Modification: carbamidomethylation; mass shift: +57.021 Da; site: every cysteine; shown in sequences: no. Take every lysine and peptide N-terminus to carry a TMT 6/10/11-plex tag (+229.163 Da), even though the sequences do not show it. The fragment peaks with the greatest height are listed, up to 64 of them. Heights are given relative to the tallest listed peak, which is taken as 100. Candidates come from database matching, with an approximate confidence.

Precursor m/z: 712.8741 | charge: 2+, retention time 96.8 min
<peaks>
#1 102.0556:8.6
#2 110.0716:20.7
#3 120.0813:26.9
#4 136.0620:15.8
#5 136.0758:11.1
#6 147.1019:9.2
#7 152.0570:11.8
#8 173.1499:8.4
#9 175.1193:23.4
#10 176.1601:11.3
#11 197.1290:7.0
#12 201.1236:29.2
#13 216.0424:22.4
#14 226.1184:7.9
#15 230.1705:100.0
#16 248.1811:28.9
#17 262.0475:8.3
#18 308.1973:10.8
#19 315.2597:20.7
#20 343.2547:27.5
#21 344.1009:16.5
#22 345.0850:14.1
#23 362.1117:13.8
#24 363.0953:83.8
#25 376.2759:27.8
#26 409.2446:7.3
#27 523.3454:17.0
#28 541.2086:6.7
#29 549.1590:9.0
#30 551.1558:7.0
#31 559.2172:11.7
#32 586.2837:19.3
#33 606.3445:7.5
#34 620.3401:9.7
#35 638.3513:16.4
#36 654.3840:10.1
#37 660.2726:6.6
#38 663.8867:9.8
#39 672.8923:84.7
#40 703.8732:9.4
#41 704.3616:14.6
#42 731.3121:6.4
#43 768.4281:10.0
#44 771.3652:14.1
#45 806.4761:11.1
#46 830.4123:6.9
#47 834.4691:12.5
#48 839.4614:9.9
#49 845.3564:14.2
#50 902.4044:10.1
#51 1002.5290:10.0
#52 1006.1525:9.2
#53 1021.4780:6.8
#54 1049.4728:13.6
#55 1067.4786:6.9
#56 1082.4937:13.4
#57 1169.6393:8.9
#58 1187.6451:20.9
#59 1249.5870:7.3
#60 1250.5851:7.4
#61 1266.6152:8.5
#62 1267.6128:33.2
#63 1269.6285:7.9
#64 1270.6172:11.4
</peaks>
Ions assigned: 376.2759 is y1; 523.3454 is y2; 654.3840 is y3; 768.4281 is y4; 839.4614 is y5; 1082.4937 is y6; 343.2547 is b1; 586.2837 is b2; 771.3652 is b4; 902.4044 is b5; 1049.4728 is b6; 315.2597 is a1; 1021.4780 is a6; 663.8867 is precursor-98^2; 703.8732 is precursor-18^2; 704.3616 is precursor-17^2; 120.0813 is immonium F; 136.0758 is immonium Y; 216.0424 is immonium Y(ph); 230.1705 is cleaved tag
Possible identities:
* IY(ph)ANMFK: 99%
Theoretical neutral mass: 1423.7341 Da
Mass error: -0.3 ppm
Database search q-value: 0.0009
From protein: Peptidyl-prolyl cis-trans isomerase FKBP5 (FKBP5, Q13451)
Location: 408-414
Species: Homo sapiens
Neutral mass: 1423.734 Da
Order not fixed by the main ion series: none

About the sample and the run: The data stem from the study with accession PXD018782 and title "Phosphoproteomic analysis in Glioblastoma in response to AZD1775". The sample material stems from Homo sapiens. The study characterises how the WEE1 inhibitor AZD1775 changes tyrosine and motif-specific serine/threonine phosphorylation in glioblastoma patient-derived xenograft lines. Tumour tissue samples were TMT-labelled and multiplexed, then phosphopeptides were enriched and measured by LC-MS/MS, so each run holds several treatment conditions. Sample conditions: strain: patient-derived xenograft line GBM22; material: glioblastoma xenograft tumour tissue; health: glioblastoma; method: TMT6plex labelling. The protease here was trypsin. The technique used to fragment the peptides was HCD.